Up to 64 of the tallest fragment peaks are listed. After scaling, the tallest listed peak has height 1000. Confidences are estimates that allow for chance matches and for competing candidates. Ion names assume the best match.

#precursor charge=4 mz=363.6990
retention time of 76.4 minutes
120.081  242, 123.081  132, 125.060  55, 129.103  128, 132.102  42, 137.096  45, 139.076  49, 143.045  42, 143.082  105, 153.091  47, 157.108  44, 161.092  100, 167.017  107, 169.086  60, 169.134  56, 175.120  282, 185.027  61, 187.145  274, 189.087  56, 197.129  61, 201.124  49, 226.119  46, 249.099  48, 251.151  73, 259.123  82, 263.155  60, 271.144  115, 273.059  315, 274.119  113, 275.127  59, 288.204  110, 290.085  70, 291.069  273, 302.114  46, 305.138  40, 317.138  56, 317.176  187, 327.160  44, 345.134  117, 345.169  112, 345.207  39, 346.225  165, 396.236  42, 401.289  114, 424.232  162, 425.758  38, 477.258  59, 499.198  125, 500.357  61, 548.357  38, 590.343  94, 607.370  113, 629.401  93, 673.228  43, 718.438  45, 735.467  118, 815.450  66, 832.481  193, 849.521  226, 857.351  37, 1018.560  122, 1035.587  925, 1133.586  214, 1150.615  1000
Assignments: 157.108: y1-H2O+, 161.092: a2+, 175.120: y1+, 189.087: b2+, 274.119: internal DW-CO, 302.114: internal DW, 477.258: y3-NH3+, 590.343: y4-NH3+, 607.370: y4+, 718.438: y5-NH3+, 735.467: y5+, 832.481: y6-NH3+, 1018.560: y7-NH3+, 1035.587: y7+, 1133.586: y8-NH3+, 1150.615: y8+
Rank 1: STIDWNKLYRR
Posterior probability: 0.99
Also possible: none close
Molecular formula: C65H102N20O18
Theoretical neutral mass: 1450.7681 Da
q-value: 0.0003
Order not fixed by the main ion series: S1-T2, W5-N6, L8-R10

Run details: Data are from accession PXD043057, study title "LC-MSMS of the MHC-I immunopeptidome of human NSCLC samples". The sample was obtained from Homo sapiens. Sample details: material: lung tumor tissue; clinical group: non-small cell lung carcinoma; extract: MHC class I immunoprecipitation (W6/32), eluted peptides. Peptides analyzed as is, no protease digest. The measurements were made on orbitrap.